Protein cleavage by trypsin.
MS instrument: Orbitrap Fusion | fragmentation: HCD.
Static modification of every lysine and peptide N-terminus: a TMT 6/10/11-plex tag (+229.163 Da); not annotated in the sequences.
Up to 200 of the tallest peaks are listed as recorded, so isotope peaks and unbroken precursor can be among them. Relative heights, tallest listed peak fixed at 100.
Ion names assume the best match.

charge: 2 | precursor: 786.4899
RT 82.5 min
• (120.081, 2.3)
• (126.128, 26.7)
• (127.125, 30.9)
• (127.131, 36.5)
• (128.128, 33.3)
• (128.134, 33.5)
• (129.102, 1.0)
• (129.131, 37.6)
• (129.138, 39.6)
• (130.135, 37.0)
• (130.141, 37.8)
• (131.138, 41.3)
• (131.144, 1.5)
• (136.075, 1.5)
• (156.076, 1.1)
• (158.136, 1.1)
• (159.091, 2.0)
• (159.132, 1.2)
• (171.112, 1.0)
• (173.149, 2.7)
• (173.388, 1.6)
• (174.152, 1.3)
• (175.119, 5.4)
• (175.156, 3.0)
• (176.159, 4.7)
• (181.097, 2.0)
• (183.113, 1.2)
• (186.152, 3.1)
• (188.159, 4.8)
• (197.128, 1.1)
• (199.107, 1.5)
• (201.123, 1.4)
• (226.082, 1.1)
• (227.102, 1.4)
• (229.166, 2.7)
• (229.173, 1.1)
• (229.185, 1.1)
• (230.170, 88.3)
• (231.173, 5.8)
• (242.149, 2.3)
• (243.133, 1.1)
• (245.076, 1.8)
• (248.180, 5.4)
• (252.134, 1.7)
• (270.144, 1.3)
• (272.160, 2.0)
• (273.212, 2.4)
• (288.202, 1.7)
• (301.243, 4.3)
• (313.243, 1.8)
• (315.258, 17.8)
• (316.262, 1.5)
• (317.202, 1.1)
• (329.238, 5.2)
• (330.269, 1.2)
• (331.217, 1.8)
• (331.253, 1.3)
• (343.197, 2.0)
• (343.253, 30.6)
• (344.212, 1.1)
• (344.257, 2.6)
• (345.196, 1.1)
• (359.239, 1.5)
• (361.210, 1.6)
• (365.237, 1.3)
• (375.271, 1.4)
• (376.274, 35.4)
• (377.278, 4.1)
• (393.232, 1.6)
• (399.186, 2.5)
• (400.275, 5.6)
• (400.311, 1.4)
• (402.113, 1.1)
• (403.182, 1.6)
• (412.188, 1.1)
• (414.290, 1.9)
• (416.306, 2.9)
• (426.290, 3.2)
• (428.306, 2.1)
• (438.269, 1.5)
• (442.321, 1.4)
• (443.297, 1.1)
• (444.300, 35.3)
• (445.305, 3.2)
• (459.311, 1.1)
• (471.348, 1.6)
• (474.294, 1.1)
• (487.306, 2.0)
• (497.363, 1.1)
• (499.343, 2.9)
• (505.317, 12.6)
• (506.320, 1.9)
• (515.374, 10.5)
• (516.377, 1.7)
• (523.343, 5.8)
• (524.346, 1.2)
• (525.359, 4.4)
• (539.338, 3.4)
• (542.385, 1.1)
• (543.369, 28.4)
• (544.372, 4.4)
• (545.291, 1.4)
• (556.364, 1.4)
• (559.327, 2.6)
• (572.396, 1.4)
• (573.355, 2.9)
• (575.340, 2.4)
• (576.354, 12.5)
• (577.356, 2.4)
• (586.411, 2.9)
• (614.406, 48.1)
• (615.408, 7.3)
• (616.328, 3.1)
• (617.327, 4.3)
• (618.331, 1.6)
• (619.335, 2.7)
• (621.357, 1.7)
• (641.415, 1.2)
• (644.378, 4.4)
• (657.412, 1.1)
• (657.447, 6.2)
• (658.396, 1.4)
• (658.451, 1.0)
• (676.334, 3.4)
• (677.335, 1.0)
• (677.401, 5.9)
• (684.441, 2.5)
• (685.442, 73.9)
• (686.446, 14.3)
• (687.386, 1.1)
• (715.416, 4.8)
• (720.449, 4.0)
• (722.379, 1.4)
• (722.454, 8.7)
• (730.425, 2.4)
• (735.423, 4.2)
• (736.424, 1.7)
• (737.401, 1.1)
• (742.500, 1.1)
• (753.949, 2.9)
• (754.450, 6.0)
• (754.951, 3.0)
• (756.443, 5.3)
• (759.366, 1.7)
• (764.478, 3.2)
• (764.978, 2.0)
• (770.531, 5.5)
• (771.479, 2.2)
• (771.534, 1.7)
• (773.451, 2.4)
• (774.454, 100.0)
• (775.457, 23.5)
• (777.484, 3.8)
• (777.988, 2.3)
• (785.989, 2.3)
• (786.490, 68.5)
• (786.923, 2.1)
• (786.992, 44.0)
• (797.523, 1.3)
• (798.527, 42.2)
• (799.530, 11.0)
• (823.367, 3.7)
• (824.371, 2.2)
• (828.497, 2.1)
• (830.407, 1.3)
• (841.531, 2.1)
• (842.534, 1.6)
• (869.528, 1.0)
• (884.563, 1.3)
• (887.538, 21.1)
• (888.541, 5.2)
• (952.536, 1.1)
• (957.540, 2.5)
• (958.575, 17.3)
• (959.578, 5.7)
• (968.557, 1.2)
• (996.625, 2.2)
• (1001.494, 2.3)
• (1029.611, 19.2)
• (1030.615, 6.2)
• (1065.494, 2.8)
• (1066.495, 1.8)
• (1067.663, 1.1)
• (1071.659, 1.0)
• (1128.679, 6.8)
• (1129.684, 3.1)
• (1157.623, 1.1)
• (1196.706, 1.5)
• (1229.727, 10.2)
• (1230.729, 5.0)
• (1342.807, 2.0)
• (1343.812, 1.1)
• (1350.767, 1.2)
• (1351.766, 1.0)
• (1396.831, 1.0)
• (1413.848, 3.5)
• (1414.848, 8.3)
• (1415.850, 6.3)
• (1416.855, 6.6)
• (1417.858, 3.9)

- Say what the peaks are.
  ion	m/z
y1 +K	376.274
y2 +E	505.317
y3 +A	576.354
y4 +T	677.401
y5 +P	774.454
y6 +L	887.538
y7 +A	958.575
y8 +A	1029.611
y9 +V	1128.679
y10 +T	1229.727
b1 +L	343.253
b2 +T	444.300
b3 +V	543.369
b4 +A	614.406
b5 +A	685.442
b6 +L	798.527
b8 +PT	996.625
b9 +A	1067.663
b10 +E	1196.706
y2-H2O	487.306
y3-NH3	559.327
y5-H2O	756.443
y6-H2O	869.528
b2-H2O	426.290
b3-H2O	525.359
a1	315.258
a2	416.306
a3	515.374
a4	586.411
a5	657.447
a6	770.531
precursor-H2O^2	777.484
precursor^2	786.490
VA internal	171.112
PT-H2O internal	181.097
TV-H2O internal	183.113
PT internal	199.107
TV internal	201.123
VAA internal	242.149
PTA-H2O internal	252.134
PTA internal	270.144
TVA internal	272.160
TVAA internal	343.197
PTAE internal	399.186
tag ion	230.170
tag reporter	126.128
tag reporter	127.125
tag reporter	127.131
tag reporter	128.128
tag reporter	128.134
tag reporter	129.131
tag reporter	129.138
tag reporter	130.135
tag reporter	130.141
tag reporter	131.138
tag reporter	131.144
tag ion+i	231.173
a1+i	316.262
b1+i	344.257
y1+i	377.278
b2+i	445.305
y2+i	506.320
a3+i	516.377
b3+i	544.372
y3+i	577.356
b4+i	615.408
a5+i	658.451
b5+i	686.446
a6+i	771.534
y5+i	775.457
precursor-H2O^2+i	777.988
precursor^2+i	786.992
b6+i	799.530
y6+i	888.541
y7+i	959.578
y8+i	1030.615
y9+i	1129.684
y10+i	1230.729

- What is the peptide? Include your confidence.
  LTVAALPTAEK - very high, 99%

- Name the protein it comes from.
  RE67757p (Ski6, Q8SYC8), residues 182 to 192.

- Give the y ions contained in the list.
  y1, y2, y3, y4, y5, y6, y7, y8, y9 and y10.

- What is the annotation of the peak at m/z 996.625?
  The ion at m/z 996.625 is b8, corresponding to the first 8 residues (LTVAALPT), charge 1+.

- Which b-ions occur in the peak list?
  b1, b2, b3, b4, b5, b6, b8, b9 and b10.